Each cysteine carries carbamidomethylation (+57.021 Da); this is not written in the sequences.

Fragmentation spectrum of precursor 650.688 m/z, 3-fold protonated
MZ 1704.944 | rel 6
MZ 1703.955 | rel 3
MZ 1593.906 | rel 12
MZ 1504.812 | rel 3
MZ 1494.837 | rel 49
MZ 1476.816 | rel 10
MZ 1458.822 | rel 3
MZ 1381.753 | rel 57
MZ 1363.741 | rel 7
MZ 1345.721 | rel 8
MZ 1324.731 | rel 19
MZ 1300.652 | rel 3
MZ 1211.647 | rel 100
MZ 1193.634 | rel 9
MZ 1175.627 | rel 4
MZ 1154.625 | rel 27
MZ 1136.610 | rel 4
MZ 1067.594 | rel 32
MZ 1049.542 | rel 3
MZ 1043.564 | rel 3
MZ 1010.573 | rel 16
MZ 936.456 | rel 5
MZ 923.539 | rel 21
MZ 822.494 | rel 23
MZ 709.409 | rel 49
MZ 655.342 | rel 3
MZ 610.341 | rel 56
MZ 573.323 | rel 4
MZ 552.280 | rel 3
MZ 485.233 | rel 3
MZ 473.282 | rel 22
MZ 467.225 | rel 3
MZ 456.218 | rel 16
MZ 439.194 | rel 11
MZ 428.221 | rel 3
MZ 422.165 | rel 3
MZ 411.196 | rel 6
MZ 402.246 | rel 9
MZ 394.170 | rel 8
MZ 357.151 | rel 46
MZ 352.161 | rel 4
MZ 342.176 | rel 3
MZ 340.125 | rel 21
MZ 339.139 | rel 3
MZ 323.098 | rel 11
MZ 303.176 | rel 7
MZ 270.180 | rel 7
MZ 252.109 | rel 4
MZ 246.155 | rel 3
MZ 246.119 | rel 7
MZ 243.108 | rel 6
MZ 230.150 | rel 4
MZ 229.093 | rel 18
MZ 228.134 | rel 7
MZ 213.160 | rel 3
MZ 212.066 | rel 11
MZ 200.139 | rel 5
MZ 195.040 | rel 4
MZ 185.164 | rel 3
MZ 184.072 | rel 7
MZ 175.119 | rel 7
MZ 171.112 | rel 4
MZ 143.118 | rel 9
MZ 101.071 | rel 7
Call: NNQVLGIGSGSTIVHAVQR
Certainty: 0.99
PTMs: none
Monoisotopic mass: 1949.0443 Da
Cleavages seen: 17 of 18
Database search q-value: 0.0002
Annotated peaks: 175.12 -> y1; 303.18 -> y2; 402.25 -> y3; 473.28 -> y4; 610.34 -> y5; 709.41 -> y6; 822.49 -> y7; 923.54 -> y8; 1010.57 -> y9; 1067.59 -> y10; 1154.63 -> y11; 1211.65 -> y12; 1324.73 -> y13; 1381.75 -> y14; 1494.84 -> y15; 1593.91 -> y16; 229.09 -> b2; 357.15 -> b3; 456.22 -> b4; 1136.61 -> y11-H2O; 1193.63 -> y12-H2O; 1363.74 -> y14-H2O; 1476.82 -> y15-H2O; 1703.96 -> y17-H2O; 1704.94 -> y17-NH3; 212.07 -> b2-NH3; 339.14 -> b3-H2O; 340.13 -> b3-NH3; 439.19 -> b4-NH3; 552.28 -> b5-NH3; 428.22 -> a4; 143.12 -> int(LG-CO); 171.11 -> int(LG); 185.16 -> int(VL-CO); 200.14 -> int(QV-CO); 213.16 -> int(VL); 228.13 -> int(QV); 243.11 -> int(NQ); 270.18 -> int(VLG); 342.18 -> int(NQV); 101.07 -> Q immonium

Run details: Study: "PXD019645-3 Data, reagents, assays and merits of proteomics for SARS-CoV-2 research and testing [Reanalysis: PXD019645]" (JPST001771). Sample conditions: material: cells. Enzyme used for proteolysis: trypsin. Data acquired on Orbitrap Fusion Lumos.